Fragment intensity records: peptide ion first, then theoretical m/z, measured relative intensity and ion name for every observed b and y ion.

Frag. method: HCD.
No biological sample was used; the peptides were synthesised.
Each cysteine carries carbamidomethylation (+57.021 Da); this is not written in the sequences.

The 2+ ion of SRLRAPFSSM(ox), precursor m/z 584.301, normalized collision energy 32
166.053 = 100% <y1>,
244.140 = 23% <b2>,
253.085 = 52% <y2>,
292.685 = 5% <b5(2+)>,
340.117 = 26% <y3>,
357.224 = 5% <b3>,
414.746 = 17% <b7(2+)>,
458.262 = 23% <b8(2+)>,
501.778 = 59% <b9(2+)>,
513.326 = 17% <b4>,
540.785 = 5% <y9(2+)>,
655.276 = 15% <y6>,
924.461 = 27% <y8>,
1002.548 = 9% <b9>

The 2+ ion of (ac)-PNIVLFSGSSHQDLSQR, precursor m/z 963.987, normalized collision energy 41
175.119 = 9% <y1>,
254.114 = 100% <b2>,
303.178 = 3% <y2>,
367.198 = 71% <b3>,
390.210 = 7% <y3>,
466.266 = 19% <b4>,
503.294 = 31% <y4>,
579.350 = 2% <b5>,
601.281 = 3% <y11(2+)>,
618.321 = 5% <y5>,
746.379 = 4% <y6>,
883.438 = 3% <y7>,
970.470 = 3% <y8>,
1057.502 = 2% <y9>,
1114.524 = 6% <y10>,
1201.556 = 10% <y11>,
1348.624 = 10% <y12>,
1461.708 = 8% <y13>,
1560.776 = 3% <y14>

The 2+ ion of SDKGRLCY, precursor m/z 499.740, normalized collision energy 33
182.081 = 17% <y1>,
203.066 = 10% <b2>,
272.646 = 2% <b5(2+)>,
329.188 = 2% <b6(2+)>,
331.161 = 1% <b3>,
342.112 = 11% <y2>,
388.183 = 1% <b4>,
398.710 = 43% <y6(2+)>,
409.203 = 13% <b7(2+)>,
456.224 = 20% <y7(2+)>,
544.284 = 8% <b5>,
611.297 = 5% <y4>,
657.368 = 5% <b6>,
668.318 = 100% <y5>,
796.413 = 37% <y6>,
817.398 = 3% <b7>,
911.440 = 6% <y7>

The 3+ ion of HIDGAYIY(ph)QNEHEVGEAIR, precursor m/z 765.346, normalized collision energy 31
175.119 = 20% <y1>,
251.150 = 68% <b2>,
288.203 = 3% <y2>,
359.240 = 17% <y3>,
366.177 = 13% <b3>,
455.741 = 20% <y8(2+)>,
488.283 = 3% <y4>,
494.236 = 14% <b5>,
545.304 = 35% <y5>,
577.283 = 5% <y10(2+)>,
641.313 = 3% <y11(2+)>,
644.373 = 34% <y6>,
657.299 = 14% <b6>,
761.312 = 14% <b12(2+)>,
762.828 = 23% <y12(2+)>,
770.383 = 19% <b7>,
773.415 = 40% <y7>,
819.370 = 25% <y13(2+)>,
825.833 = 12% <b13(2+)>,
875.367 = 5% <b14(2+)>,
900.901 = 35% <y14(2+)>,
910.474 = 29% <y8>,
936.420 = 8% <y15(2+)>,
964.931 = 35% <y16(2+)>,
968.399 = 7% <b16(2+)>,
1003.918 = 6% <b17(2+)>,
1013.413 = 16% <b8>,
1022.444 = 100% <y17(2+)>,
1039.517 = 12% <y9>,
1078.986 = 24% <y18(2+)>,
1141.471 = 2% <b9>,
1153.560 = 21% <y10>,
1255.514 = 3% <b10>,
1281.618 = 11% <y11>,
1384.557 = 7% <b11>,
1524.648 = 14% <y12>,
1637.732 = 2% <y13>

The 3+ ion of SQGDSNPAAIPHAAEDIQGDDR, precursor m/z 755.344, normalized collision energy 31
175.119 = 8% <y1>,
216.098 = 43% <b2>,
273.119 = 9% <b3>,
290.146 = 19% <y2>,
388.146 = 7% <b4>,
462.194 = 5% <y4>,
475.178 = 2% <b5>,
589.221 = 3% <b6>,
590.253 = 5% <y5>,
613.773 = 15% <y11(2+)>,
662.300 = 51% <y12(2+)>,
703.337 = 18% <y6>,
718.842 = 9% <y13(2+)>,
754.360 = 4% <y14(2+)>,
789.879 = 3% <y15(2+)>,
818.364 = 7% <y7>,
828.348 = 1% <b9>,
838.405 = 42% <y16(2+)>,
895.427 = 4% <y17(2+)>,
938.943 = 4% <y18(2+)>,
947.406 = 7% <y8>,
996.456 = 2% <y19(2+)>,
1018.444 = 18% <y9>,
1024.967 = 19% <y20(2+)>,
1089.481 = 20% <y10>,
1226.540 = 7% <y11>,
1323.592 = 100% <y12>,
1436.676 = 6% <y13>,
1507.714 = 3% <y14>

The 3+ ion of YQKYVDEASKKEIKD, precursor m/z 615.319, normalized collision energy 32
134.045 = 8% <y1>,
262.140 = 36% <y2>,
292.129 = 54% <b2>,
375.224 = 13% <y3>,
424.248 = 5% <y7(2+)>,
459.766 = 10% <y8(2+)>,
499.235 = 5% <b8(2+)>,
524.288 = 21% <y9(2+)>,
581.801 = 8% <y10(2+)>,
583.287 = 13% <b4>,
631.335 = 23% <y11(2+)>,
632.361 = 15% <y5>,
712.867 = 67% <y12(2+)>,
776.914 = 100% <y13(2+)>,
791.909 = 13% <b13(2+)>,
840.944 = 10% <y14(2+)>,
847.488 = 15% <y7>,
918.525 = 8% <y8>,
1162.595 = 10% <y10>

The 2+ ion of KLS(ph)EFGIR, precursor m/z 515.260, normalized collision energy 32
175.119 = 52% <y1>,
242.186 = 100% <b2>,
288.203 = 7% <y2>,
345.224 = 31% <y3>,
409.185 = 2% <b3>,
492.293 = 83% <y4>,
621.336 = 98% <y5>,
742.317 = 4% <b6>,
788.334 = 39% <y6>,
855.401 = 2% <b7>,
901.418 = 6% <y7>

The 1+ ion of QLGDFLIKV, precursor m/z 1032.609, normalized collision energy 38
242.150 = 64% <b2>,
246.181 = 100% <y2>,
299.171 = 28% <b3>,
359.265 = 16% <y3>,
414.198 = 52% <b4>,
561.267 = 56% <b5>,
674.351 = 24% <b6>

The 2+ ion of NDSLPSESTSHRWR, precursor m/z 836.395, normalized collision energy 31
175.119 = 7% <y1>,
230.077 = 11% <b2>,
317.109 = 8% <b3>,
361.198 = 5% <y2>,
465.239 = 7% <y7(2+)>,
517.299 = 2% <y3>,
529.760 = 1% <y8(2+)>,
621.802 = 19% <y10(2+)>,
654.358 = 2% <y4>,
678.344 = 6% <y11(2+)>,
721.860 = 100% <y12(2+)>,
779.374 = 4% <y13(2+)>,
929.470 = 3% <y7>,
1145.545 = 1% <y9>,
1242.597 = 8% <y10>,
1311.592 = 2% <b12>,
1497.672 = 3% <b13>

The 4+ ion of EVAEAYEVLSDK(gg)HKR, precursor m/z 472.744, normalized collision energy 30
175.119 = 15% <y1>,
229.118 = 8% <b2>,
300.155 = 5% <b3>,
303.214 = 7% <y2>,
333.189 = 4% <y7(3+)>,
341.709 = 10% <y4(2+)>,
399.222 = 8% <y5(2+)>,
429.198 = 6% <b4>,
440.273 = 7% <y3>,
442.738 = 74% <y6(2+)>,
463.581 = 2% <y10(3+)>,
499.281 = 100% <y7(2+)>,
500.235 = 7% <b5>,
548.815 = 69% <y8(2+)>,
613.336 = 46% <y9(2+)>,
663.298 = 6% <b6>,
682.411 = 5% <y4>,
694.868 = 19% <y10(2+)>,
730.386 = 26% <y11(2+)>,
792.341 = 4% <b7>,
794.908 = 4% <y12(2+)>,
797.438 = 5% <y5>,
830.426 = 2% <y13(2+)>,
884.470 = 16% <y6>,
997.554 = 8% <y7>